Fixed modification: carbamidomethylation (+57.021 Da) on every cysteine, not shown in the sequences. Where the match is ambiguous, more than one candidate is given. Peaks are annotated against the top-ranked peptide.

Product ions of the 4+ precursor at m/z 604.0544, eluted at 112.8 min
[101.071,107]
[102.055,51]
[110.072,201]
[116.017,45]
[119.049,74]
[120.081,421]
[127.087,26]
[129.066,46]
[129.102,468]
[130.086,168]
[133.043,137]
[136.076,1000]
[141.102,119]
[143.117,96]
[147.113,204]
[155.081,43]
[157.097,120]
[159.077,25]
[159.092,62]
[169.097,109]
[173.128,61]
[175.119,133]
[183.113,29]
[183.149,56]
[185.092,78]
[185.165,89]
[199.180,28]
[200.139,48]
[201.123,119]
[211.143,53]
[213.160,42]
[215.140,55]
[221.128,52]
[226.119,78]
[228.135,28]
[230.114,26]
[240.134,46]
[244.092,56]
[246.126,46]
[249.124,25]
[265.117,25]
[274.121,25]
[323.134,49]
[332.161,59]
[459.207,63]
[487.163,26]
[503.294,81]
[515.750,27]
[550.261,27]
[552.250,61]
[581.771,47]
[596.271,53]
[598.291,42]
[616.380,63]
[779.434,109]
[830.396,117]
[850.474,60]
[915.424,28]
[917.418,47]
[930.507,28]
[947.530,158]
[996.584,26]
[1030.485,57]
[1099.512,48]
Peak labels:
mz,ion
101.071,imm Q
120.081,imm F
129.102,y1-H2O
130.086,y1-NH3
133.043,imm C(cam)
136.076,imm Y
141.102,internal PA-CO
147.113,y1
157.097,a2
169.097,internal PA
185.092,b2
228.135,a3
244.092,internal DQ
246.126,internal IC-CO
274.121,internal IC
332.161,internal YPA
459.207,b8++
503.294,y4
515.750,b9++
616.380,y5
779.434,y6
850.474,y7
917.418,b8
930.507,y8-NH3
947.530,y8
1030.485,b9
Peptide: SPADQDRFICIYPAYLNNKK - 90%
Formula: C108H165N29O32S
Explained intensity: 64%
Backbone bonds with an ion: 9 of 19
From protein: Signal recognition particle 19 kDa protein (SRP19, P09132)
Location: 8-27
Organism: Homo sapiens
Neutral mass: 2412.188 Da
Order not shown by the fragments: S1-P2, A3-F8, C10-Y12, N17-K19

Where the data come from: The sample was sourced from Homo sapiens. Cells stimulated with interleukin 1-beta, fractionated into cytoplasmic fraction; proteins digested for bottom-up data-dependent LC-MS/MS on a Q Exactive Orbitrap; MaxQuant label-free quantification. Recorded for this sample: strain: HUVEC (primary human umbilical vein endothelial cells); material: endothelial cells; treatment: interleukin 1-beta; extract: cytoplasmic fraction; method: Q Exactive, data-dependent acquisition, label-free. Proteins were digested with trypsin. The fragmentation method was HCD.